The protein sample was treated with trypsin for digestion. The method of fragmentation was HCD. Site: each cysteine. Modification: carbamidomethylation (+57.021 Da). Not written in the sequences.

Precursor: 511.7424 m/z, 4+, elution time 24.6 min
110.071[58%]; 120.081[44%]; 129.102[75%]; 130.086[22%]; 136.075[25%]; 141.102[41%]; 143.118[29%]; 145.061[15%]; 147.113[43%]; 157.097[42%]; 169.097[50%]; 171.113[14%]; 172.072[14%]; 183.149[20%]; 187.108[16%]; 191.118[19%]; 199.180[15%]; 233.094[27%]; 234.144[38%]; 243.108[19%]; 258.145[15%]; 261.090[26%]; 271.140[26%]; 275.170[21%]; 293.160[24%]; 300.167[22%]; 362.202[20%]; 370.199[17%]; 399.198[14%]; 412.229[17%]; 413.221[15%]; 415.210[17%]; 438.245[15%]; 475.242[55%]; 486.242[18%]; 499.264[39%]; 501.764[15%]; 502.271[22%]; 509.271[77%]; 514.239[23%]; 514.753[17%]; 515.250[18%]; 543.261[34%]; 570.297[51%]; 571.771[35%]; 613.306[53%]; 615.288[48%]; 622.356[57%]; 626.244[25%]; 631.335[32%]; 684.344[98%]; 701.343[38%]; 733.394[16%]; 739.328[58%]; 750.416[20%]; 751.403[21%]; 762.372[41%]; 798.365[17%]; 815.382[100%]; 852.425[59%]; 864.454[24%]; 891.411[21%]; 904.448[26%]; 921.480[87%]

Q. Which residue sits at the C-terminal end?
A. K (lysine).

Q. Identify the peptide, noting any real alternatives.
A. AFTHGVAMSGGGGVNMASHQK
Certainty: secure

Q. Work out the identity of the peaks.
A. {"b8": 815.382, "b7": 684.344, "y1-H2O": 129.102, "immonium H": 110.071, "b6": 613.306, "y5": 570.297, "b14++": 615.288, "immonium F": 120.081, "y1": 147.113, "y4": 499.264, "y6": 701.343, "y12++": 571.771, "y11++": 543.261, "b5": 514.239, "y1-NH3": 130.086, "y2": 275.170, "a2": 191.118, "y9++": 486.242, "y10++": 514.753, "y3": 412.229, "y2-NH3": 258.145, "int GGG": 172.072}
Probable co-eluting peptide: VGNQIFQSK [z=2] - b2 157.097, y2 234.144, b3 271.140, y3 362.202, b4 399.198, y4 509.271, y5 622.356, y6 750.416, y7 864.454, y8 921.480